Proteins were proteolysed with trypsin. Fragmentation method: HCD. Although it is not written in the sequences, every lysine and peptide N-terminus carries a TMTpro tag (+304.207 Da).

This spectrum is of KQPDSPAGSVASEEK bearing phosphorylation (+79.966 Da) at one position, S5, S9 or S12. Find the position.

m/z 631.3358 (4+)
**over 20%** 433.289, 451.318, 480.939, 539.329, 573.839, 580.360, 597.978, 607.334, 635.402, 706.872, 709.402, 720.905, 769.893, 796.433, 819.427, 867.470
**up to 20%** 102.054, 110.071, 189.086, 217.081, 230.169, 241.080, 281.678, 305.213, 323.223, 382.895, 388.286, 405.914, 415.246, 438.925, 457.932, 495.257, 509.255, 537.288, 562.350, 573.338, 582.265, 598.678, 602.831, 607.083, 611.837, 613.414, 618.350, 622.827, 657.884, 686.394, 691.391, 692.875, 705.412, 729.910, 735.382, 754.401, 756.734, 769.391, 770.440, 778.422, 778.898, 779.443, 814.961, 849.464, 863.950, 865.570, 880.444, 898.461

With the modification at S5, the peptide reads KQPDS[Phospho]PAGSVASEEK. b5 2+ at 622.827, b7 2+ at 706.872 and b8 2+ at 735.382 can be matched with the modification on S5, but not with it on S9. S5 fits b7 2+ at 706.872, y4 at 796.433 and y5 at 867.470; the alternative, S12, fails to.

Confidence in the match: 0.99
Peak identities:
imm(E) 102.054
internal SE-CO 189.086
internal SE 217.081
y2-H2O 2+ 281.678
tag ion 305.213
b2 2+ 433.289
y1 451.318
b4 2+ 539.329
y2-H2O 562.350
b5-H3PO4 2+ 573.839
y2 580.360
b5 2+ 622.827
b7-H3PO4 2+ 657.884
b8-H3PO4 2+ 686.394
y3-H2O 691.391
b7 2+ 706.872
y3 709.402
b9-H3PO4 2+ 729.910
b8 2+ 735.382
b9-H2O 2+ 769.893
y4-H2O 778.422
b9 2+ 778.898
b10-H3PO4 2+ 779.443
y4 796.433
b11-H3PO4 2+ 814.961
b10-H2O 2+ 819.427
y5-H2O 849.464
b11 2+ 863.950
b2 865.570
y5 867.470
b12-H2O 2+ 898.461